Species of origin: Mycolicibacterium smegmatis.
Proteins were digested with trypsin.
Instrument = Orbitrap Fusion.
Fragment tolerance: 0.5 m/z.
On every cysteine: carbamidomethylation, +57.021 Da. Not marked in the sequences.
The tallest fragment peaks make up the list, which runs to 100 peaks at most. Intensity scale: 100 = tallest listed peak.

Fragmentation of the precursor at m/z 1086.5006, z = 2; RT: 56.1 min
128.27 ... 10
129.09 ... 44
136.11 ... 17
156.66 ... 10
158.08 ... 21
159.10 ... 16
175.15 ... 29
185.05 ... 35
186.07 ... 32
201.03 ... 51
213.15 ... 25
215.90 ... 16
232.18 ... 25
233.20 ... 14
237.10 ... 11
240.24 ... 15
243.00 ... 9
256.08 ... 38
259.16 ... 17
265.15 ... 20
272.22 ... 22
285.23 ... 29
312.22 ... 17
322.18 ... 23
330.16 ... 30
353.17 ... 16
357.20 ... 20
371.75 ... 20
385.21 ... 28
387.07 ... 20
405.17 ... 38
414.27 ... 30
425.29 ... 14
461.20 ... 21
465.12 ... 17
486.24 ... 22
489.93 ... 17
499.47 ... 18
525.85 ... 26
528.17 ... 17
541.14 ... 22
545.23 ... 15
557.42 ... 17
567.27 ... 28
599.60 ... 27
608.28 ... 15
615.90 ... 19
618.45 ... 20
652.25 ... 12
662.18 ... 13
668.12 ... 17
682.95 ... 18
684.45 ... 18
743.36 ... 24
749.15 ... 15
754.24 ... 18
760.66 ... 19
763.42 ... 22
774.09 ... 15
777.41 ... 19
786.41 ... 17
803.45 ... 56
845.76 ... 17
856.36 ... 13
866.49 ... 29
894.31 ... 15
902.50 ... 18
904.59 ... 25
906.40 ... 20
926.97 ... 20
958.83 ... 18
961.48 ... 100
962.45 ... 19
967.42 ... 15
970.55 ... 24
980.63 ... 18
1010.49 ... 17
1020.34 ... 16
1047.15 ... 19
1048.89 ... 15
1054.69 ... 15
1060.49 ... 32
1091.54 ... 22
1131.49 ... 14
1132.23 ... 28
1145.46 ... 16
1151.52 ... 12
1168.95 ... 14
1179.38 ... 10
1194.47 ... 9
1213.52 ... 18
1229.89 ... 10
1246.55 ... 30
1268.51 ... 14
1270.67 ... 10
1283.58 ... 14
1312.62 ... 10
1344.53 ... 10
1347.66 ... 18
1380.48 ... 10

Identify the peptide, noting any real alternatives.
{"LAAEEPDVTDAVGTPDADTER": "99%"}

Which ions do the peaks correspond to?
961.48 [y(9)+], 803.45 [y(7)+], 405.17 [y(3)+], 256.08 [b(3)+], 185.05 [b(2)+], 1060.49 [y(10)+], 1246.55 [y(12)+], 175.15 [y(1)+], 385.21 [b(4)+], 486.24 [a(5)+], 158.08 [y(1)-NH3+], 357.20 [a(4)+], 962.45 [y(9)+ M+1], 1347.66 [y(13)+], 1268.51 [b(13)+], 1131.49 [y(11)+]

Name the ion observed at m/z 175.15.
For m/z 175.15, the assignment is y(1)+: the last residue (R), charge 1+.